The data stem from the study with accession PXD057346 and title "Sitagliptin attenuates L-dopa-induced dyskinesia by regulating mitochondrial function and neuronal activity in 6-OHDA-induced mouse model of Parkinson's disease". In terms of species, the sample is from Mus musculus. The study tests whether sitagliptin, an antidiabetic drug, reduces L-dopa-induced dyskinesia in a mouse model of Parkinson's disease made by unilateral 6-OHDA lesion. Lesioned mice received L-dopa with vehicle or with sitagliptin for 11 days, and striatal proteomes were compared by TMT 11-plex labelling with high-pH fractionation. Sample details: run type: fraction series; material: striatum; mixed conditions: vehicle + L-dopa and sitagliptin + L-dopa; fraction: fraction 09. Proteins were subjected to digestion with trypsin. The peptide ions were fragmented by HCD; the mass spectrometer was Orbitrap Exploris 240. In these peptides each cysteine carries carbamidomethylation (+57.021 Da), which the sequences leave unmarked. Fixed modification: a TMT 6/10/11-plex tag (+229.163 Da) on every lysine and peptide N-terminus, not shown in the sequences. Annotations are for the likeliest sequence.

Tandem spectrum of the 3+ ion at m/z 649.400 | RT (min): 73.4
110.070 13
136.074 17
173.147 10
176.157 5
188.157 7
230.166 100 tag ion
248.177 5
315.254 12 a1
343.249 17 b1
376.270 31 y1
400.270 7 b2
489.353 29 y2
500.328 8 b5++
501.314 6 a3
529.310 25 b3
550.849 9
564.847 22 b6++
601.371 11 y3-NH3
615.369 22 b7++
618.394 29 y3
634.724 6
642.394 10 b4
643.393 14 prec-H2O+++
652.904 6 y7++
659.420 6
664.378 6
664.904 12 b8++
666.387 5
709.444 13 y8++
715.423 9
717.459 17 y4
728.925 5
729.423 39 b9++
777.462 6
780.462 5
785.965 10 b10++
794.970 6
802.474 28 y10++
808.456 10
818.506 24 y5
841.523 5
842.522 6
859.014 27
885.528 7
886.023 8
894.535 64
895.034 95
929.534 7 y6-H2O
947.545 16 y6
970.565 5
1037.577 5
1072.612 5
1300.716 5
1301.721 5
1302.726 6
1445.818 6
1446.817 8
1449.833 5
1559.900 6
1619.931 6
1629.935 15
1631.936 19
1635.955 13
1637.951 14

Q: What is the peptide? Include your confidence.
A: LGELKETVELK, 0.99

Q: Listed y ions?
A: y1, y2, y3, y4, y5, y6, y7, y8 and y10.